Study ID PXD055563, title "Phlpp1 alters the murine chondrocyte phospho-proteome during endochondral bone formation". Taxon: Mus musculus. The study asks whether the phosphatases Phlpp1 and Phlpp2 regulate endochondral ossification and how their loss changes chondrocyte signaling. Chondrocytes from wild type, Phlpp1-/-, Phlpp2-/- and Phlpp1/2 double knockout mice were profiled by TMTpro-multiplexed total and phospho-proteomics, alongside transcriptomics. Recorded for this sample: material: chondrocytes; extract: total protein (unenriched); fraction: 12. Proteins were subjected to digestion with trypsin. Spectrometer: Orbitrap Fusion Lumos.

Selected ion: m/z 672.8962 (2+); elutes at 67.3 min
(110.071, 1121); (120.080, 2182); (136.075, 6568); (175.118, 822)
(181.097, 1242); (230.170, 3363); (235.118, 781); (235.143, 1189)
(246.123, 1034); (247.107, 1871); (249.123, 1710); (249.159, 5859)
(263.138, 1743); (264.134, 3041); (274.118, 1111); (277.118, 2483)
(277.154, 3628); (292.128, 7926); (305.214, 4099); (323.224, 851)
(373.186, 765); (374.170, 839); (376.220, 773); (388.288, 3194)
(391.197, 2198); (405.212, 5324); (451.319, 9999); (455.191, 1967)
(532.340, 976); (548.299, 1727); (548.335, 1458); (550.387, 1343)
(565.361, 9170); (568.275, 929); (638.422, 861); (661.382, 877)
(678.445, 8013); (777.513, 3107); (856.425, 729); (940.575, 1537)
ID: IYQYVINK[+304.2071], probability 0.99
Modified residues: a TMTpro tag on K8
Formula: C58[13C]7H102N12[15N]2O16
Monoisotopic mass: 1343.7774 Da
Mass error: +0.3 ppm
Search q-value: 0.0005
Measured neutral mass: 1343.778 Da
Residues whose order the peaks leave open: I1-Y2
Annotation: Imm-Y at 136.075, int. YV-CO at 235.143, a2 at 249.159, int. YV at 263.138, int. YQ-CO at 264.134, b2 at 277.154, int. YQ at 292.128, cleaved tag at 305.214, int. YVI at 376.220, int. QYV at 391.197, b3 at 405.212, y1 at 451.319, int. YQY at 455.191, y2-NH3 at 548.335, y2 at 565.361, b4 at 568.275, y3 at 678.445, y4 at 777.513, y5 at 940.575